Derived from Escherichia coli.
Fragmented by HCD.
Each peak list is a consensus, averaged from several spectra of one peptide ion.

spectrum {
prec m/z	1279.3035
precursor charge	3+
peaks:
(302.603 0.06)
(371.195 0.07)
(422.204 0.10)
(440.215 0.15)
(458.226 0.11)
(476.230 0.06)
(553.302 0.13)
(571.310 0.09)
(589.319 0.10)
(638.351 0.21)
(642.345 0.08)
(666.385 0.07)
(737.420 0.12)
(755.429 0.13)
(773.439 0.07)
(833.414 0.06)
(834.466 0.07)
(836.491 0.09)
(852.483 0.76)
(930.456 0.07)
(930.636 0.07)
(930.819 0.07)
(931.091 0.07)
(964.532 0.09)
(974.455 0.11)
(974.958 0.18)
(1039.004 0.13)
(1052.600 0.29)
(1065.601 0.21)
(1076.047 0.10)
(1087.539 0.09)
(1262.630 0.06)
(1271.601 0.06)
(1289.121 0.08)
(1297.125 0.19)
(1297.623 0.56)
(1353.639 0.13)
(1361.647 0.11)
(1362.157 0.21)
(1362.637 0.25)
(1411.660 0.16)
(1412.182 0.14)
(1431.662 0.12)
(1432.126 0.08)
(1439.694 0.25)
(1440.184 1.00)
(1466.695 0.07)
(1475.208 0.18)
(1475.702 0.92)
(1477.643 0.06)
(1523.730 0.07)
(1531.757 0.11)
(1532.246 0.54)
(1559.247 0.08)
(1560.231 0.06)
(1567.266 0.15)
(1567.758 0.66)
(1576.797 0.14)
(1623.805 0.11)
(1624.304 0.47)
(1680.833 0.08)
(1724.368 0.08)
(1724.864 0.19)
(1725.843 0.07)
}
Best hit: TSSLSILAIAGVEPYQEKPGEEYMN[Deamidated]EAQLAHFRR
How sure: 90%
Mods: deamidation on N25 | Elemental formula: C169H263N45O55S | Theoretical neutral mass: 3834.8887 Da | Explained intensity: 61% | Cleavages seen: 13 of 33 | Source protein: RNA polymerase-binding transcription factor DksA (dksA, P0ABS1) | Position in protein: 9-42 | Residues whose order the peaks leave open: T1-L4, E13-E17, P19-E21, E22-M24, N25-R34
Ion assignments: 1440.184 = y24^2+ | 1475.702 = y25^2+ | 1567.758 = y27^2+ | 1297.623 = b24^2+ | 1532.246 = y26^2+ | 1624.304 = y28^2+ | 1362.637 = y22^2+ 13C | 1362.157 = y22^2+ | 1724.864 = y30^2+ 13C | 974.958 = y16^2+ | 1411.660 = y23^2+ | 1567.266 = b29-NH3^2+ | 1412.182 = y23^2+ 13C | 755.429 = b8-H2O | 1039.004 = y17^2+ | 1353.639 = y22-NH3^2+ | 1431.662 = y24-NH3^2+ | 458.226 = b5-H2O | 589.319 = b6 | 571.310 = b6-H2O | 1559.247 = y27-NH3^2+ | 1289.121 = b24-NH3^2+ | 1680.833 = y29^2+ | 1724.368 = y30^2+ | 371.195 = b4-H2O | 1466.695 = y25-H2O^2+ | 1523.730 = y26-NH3^2+ | 773.439 = b8 | 476.230 = b5 | 833.414 = y13^2+